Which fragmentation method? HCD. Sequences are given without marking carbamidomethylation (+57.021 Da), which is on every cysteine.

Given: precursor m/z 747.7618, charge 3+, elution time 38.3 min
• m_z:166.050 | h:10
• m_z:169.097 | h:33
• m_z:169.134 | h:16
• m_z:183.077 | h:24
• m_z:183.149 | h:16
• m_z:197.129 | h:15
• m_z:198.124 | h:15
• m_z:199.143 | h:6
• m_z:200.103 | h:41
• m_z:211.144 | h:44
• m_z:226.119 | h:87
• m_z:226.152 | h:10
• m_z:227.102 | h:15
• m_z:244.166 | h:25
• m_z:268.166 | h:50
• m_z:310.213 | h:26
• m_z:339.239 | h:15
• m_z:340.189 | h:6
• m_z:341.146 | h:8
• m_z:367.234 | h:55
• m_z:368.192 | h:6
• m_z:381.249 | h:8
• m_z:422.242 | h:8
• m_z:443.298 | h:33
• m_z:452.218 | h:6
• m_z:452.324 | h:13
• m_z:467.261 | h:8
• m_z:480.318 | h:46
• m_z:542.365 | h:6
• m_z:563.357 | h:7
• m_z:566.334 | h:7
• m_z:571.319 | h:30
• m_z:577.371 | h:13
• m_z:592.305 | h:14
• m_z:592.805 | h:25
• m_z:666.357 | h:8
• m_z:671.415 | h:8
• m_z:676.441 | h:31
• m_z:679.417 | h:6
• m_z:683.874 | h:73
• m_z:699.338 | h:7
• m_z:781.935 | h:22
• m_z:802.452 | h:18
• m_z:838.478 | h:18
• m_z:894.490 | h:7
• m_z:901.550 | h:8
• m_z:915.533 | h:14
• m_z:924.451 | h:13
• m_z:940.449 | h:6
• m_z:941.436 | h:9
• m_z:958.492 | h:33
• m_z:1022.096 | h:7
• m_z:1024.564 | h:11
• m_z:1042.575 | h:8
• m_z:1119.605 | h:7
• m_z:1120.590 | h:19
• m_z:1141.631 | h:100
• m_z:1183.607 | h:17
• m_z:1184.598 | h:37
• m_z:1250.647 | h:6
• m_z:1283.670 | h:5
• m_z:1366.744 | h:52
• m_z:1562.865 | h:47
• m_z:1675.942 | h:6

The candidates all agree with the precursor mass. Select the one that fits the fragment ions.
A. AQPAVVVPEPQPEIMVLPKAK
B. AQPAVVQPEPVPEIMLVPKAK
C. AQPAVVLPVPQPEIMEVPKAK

C.

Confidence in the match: confident, 99%
Ions assigned:
  183.077 b2-NH3
  200.103 b2
  268.166 int PAV
  310.213 int VLP
  340.189 int PEI
  367.234 int PAVV
  368.192 b4
  422.242 int PVPQ
  443.298 y4
  452.218 int PQPE
  467.261 b5
  480.318 int PAVVL
  542.365 y5
  566.334 b6
  571.319 y10^2
  577.371 int PAVVLP
  671.415 y6
  679.417 b7
  683.874 y12^2
  699.338 int PEIMEV
  781.935 y14^2
  802.452 y7
  838.478 y15^2
  915.533 y8
  1141.631 y10
  1366.744 y12
  1562.865 y14
  1675.942 y15